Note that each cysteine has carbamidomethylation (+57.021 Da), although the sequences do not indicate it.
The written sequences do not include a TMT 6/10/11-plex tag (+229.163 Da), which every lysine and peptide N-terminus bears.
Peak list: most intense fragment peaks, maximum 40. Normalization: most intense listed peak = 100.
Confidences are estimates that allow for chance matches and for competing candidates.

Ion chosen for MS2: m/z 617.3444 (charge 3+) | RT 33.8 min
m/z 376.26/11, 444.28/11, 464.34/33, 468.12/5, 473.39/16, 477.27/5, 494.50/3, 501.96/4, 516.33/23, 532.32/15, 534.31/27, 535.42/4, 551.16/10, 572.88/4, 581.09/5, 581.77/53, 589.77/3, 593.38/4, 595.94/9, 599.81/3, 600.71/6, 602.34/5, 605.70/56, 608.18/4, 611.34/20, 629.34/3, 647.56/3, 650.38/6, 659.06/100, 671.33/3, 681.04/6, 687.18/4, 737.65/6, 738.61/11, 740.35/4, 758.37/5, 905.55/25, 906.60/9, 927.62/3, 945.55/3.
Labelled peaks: 376.26 [y1 +K]; 477.27 [y2 +T]; 534.31 [y3 +G]; 945.55 [y7]; 473.39 [y7^2]; 671.33 [b4]; 758.37 [b5 +S]; 905.55 [b6 +F]; 602.34 [b9^2 +PSN]; 659.06 [b10^2 +L]; 516.33 [y3-H2O]; 629.34 [y4-H2O]; 464.34 [y7-H2O^2]; 740.35 [b5-H2O]; 444.28 [b6-H2O^2]; 581.77 [y9-H2O^2 or y9-NH3^2]; 611.34 [p-H2O^3]; 535.42 [y3 M+1]; 906.60 [b6 M+1]
Putative IDs:
  APSWSFPSNLGTK 99%
Modified residues: only the fixed ones
Elemental formula: C80[13C]8H134N18[15N]2O23
Calculated mass: 1849.0140 Da
Precursor error: -1.4 ppm
Explained intensity: 68%
Organism: Homo sapiens

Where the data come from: The material is from Homo sapiens. Sample details: material: cell line lysate. Proteolysis: trypsin. Instrument used: Orbitrap Fusion. Fragmentation used: CID. The fragment scans are low resolution (about ±0.5 m/z).